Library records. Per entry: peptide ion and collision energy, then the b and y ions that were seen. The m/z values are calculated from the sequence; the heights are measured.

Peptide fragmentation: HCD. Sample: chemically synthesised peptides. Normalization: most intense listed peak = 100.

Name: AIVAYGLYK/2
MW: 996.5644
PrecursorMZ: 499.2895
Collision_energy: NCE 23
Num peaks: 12
147.113 4 y1
185.128 43 b2
284.197 16 b3
310.176 5 y2
355.234 5 b4
407.229 15 y7++
463.771 1 y8++
480.282 9 y4
643.345 27 y5
688.403 2 b7
714.382 47 y6
813.451 100 y7

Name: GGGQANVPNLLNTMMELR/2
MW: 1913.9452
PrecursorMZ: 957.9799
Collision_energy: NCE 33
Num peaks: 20
172.072 2 b3
175.119 4 y1
288.203 6 y2
300.130 5 b4
371.167 4 b5
417.246 2 y3
485.210 3 b6
548.286 2 y4
584.279 14 b7
666.344 3 y11++
679.327 2 y5
780.374 3 y6
894.417 8 y7
1007.501 7 y8
1120.585 4 y9
1234.628 3 y10
1331.681 100 y11
1430.749 6 y12
1544.792 5 y13
1615.829 2 y14

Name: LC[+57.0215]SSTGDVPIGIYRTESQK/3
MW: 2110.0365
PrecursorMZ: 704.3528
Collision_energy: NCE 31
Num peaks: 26
147.113 10 y1
246.127 26 y4++
274.122 55 b2
275.171 3 y2
362.203 13 y3
491.246 1 y4
541.285 4 y9++
592.294 3 y5
597.828 2 y10++
646.354 100 y11++
695.888 47 y12++
721.282 1 b7
748.395 4 y6
753.402 8 y13++
781.912 35 y14++
832.436 29 y15++
875.952 32 y16++
911.458 16 y7
919.468 86 y17++
999.483 12 y18++
1024.542 4 y8
1081.564 23 y9
1194.648 6 y10
1291.700 68 y11
1390.769 4 y12
1562.817 1 y14

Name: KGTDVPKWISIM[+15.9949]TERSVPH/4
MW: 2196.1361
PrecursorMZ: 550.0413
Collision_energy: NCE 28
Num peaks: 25
156.077 61 y1
253.130 96 y2
402.198 22 b4
439.230 9 y4
456.751 26 b8++
486.732 9 y8++
491.250 9 y12+++
501.267 48 b5
513.293 13 b9++
543.274 13 y9++
566.299 22 y14+++
586.790 100 y10++
598.320 9 b6
599.322 22 y15+++
613.351 4 b11++
615.989 9 b16+++
643.332 78 y11++
649.012 13 b17+++
671.347 9 y17+++
690.354 52 y18+++
726.414 35 b7
736.372 35 y12++
800.419 9 y13++
825.421 4 y7
848.946 9 y14++

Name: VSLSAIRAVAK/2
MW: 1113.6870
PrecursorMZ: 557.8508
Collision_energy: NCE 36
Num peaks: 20
147.113 21 y1
187.108 23 b2
218.150 19 y2
317.218 1 y3
364.742 2 y7++
388.255 2 y4
399.745 3 b8++
408.259 10 y8++
464.801 20 y9++
508.317 25 y10++
544.357 9 y5
657.441 16 y6
727.446 3 b7
728.478 26 y7
798.483 19 b8
815.510 100 y8
897.552 11 b9
928.594 39 y9
968.589 11 b10
1015.626 43 y10

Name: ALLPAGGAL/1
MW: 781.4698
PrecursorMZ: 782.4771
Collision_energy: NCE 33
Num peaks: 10
185.128 8 b2
298.213 5 b3
317.182 6 y4
388.219 4 y5
395.265 1 b4
485.272 100 y6
523.324 2 b6
580.345 2 b7
598.356 12 y7
651.382 3 b8

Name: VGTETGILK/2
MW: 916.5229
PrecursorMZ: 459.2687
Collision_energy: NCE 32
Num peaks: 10
147.113 32 y1
157.097 25 b2
258.145 5 b3
260.197 32 y2
373.281 5 y3
430.302 17 y4
531.350 42 y5
660.393 22 y6
761.440 31 y7
818.462 100 y8

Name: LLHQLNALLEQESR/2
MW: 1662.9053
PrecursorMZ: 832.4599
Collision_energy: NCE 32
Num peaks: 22
175.119 7 y1
227.175 1 b2
262.151 15 y2
364.234 59 b3
391.194 4 y3
492.293 30 b4
519.252 15 y4
605.377 16 b5
648.295 17 y5
719.376 100 y12++
761.379 25 y6
775.918 7 y13++
790.457 12 b7
874.463 25 y7
903.541 8 b8
945.500 24 y8
1016.625 4 b9
1059.543 63 y9
1145.668 2 b10
1172.627 76 y10
1300.686 60 y11
1437.745 7 y12

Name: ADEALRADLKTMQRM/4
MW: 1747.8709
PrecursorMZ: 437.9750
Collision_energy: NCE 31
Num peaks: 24
150.058 7 y1
187.071 22 b2
283.133 1 y4++
303.167 1 y7+++
306.159 2 y2
316.114 6 b3
333.657 4 y5++
397.704 15 y6++
434.218 23 y3
454.246 42 y7++
454.916 5 y11+++
478.595 15 y12+++
521.610 26 y13+++
547.278 3 y9++
559.952 37 y14+++
565.258 34 y4
625.329 3 y10++
656.336 38 b6
658.337 2 b12++
666.306 100 y5
681.871 7 y11++
717.389 16 y12++
794.401 6 y6
907.485 1 y7

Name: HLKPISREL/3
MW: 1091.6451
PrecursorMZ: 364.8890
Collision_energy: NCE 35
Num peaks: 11
132.102 2 y1
190.126 1 b3++
238.653 8 b4++
251.150 56 b2
261.145 1 y2
357.711 4 y6++
379.245 10 b3
417.246 5 y3
504.278 100 y4
617.362 29 y5
714.414 16 y6

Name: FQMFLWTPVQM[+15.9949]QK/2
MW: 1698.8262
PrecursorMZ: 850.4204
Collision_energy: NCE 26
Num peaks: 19
147.113 2 y1
275.171 2 y2
276.134 78 b2
407.175 43 b3
422.207 10 y3
550.265 12 y4
554.243 19 b4
649.334 3 y5
667.327 18 b5
712.857 1 y11++
746.387 100 y6
776.886 2 y12++
847.434 84 y7
853.407 14 b6
954.454 10 b7
1033.514 92 y8
1146.598 37 y9
1293.666 23 y10
1424.707 20 y11

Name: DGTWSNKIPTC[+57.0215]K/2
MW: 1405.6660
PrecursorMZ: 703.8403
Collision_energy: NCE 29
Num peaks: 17
147.113 13 y1
274.103 8 b3
307.143 24 y2
408.191 15 y3
460.183 2 b4
505.244 100 y4
567.292 18 y9++
617.816 9 y10++
618.328 16 y5
646.327 16 y11++
661.258 2 b6
746.423 6 y6
789.353 7 b7
860.466 12 y7
902.437 41 b8
947.498 29 y8
1133.577 9 y9

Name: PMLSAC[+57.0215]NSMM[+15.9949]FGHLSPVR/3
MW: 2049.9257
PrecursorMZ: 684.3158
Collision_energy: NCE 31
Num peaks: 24
175.119 29 y1
186.124 3 y3++
229.101 100 b2
342.185 25 b3
354.711 8 y6++
371.240 38 y3
429.217 5 b4
458.272 60 y4
530.274 5 y9++
571.356 36 y5
595.794 8 y10++
639.310 4 y11++
696.332 18 y12++
708.415 21 y6
765.437 31 y7
776.347 25 y13++
811.865 21 y14++
855.381 44 y15++
911.923 40 y16++
977.444 11 y17++
1059.540 13 y9
1190.581 8 y10
1277.613 8 y11
1391.656 3 y12

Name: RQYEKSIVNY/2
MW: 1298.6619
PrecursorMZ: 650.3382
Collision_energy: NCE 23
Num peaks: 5
296.124 67 y2
502.780 33 b8++
559.801 67 b9++
905.484 67 b7
1004.552 100 b8